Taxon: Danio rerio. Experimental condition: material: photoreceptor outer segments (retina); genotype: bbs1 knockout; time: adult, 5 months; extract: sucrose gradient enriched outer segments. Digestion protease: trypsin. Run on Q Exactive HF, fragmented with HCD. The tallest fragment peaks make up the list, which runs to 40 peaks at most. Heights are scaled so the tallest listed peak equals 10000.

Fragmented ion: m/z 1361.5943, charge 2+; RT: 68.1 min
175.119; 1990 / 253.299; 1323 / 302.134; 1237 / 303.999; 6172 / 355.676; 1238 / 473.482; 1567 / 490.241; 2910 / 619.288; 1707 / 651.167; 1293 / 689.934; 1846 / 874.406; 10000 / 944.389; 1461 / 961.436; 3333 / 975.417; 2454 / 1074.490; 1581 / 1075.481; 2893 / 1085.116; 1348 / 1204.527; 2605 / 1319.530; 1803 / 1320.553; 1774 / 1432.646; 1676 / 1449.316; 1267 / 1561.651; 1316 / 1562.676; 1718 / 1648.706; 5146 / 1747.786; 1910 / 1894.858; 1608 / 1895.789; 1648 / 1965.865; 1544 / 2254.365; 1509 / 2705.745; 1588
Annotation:
ion	m/z
y_7	874.406
y_14	1648.706
y_8	961.436
y_3	490.241
y_9	1075.481
y_10	1204.527
b_9	975.417
y_1	175.119
y_15	1747.786
y_11	1319.530
y_4	619.288
y_12	1432.646
b_10	1074.490
y_17	1965.865
y_13	1561.651
Interpretation: LDQAAEEAM[Oxidation]VSELDENSPGTEWER, probability 99%
Modified residues: oxidation on M9; Calculated monoisotopic mass: 2721.1712 Da; Share of listed intensity explained: 60%; Organism: Danio rerio; Neutral mass: 2721.174 Da; Order not fixed by the main ion series: L1-E7, A8-M9, P18-T20, W22-E23